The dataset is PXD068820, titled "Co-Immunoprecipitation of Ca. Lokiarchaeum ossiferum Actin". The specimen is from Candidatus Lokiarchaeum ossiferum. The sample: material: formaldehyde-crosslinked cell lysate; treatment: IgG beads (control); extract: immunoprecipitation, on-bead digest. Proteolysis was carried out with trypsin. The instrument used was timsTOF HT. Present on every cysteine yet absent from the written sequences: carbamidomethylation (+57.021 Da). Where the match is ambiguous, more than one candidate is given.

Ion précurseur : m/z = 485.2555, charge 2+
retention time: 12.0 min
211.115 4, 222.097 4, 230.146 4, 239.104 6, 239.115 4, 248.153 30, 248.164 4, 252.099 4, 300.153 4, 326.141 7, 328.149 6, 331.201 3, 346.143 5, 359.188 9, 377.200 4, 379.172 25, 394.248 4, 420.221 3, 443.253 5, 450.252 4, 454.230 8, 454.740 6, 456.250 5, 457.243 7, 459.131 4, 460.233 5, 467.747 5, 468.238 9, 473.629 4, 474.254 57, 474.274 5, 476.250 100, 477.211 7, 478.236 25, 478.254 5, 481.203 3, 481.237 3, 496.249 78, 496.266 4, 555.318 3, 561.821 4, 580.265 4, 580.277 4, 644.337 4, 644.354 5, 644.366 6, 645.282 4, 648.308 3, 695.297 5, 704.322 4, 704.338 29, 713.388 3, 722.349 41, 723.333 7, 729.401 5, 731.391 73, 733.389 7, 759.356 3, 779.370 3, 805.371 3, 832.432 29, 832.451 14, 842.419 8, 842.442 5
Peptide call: HTSAVPETK
Match confidence: 99%
Chemical formula: C41H68N12O15; Explained intensity: 69%; Bonds covered: 6 of 8; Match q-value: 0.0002; Protein: Ribonuclease PH (NEF87_002550, A0ABY6HS78); Location: 260-268; Protein's organism: Candidatus Lokiarchaeum; Observed mass: 968.496 Da; Order taken from the database: A4-V5, T8-K9
Assignments:
211.115  a2
230.146  y2-H2O
239.115  b2
248.164  y2
326.141  b3
328.149  int. PET
359.188  y3-H2O
377.200  y3
379.172  b4-H2O
456.250  y4-H2O
474.254  y4
476.250  precursor-H2O++
478.236  b5-H2O
496.249  b5
555.318  y5-H2O
644.366  y6
704.338  b7-H2O
713.388  y7-H2O
722.349  b7
731.391  y7
805.371  b8-H2O
832.432  y8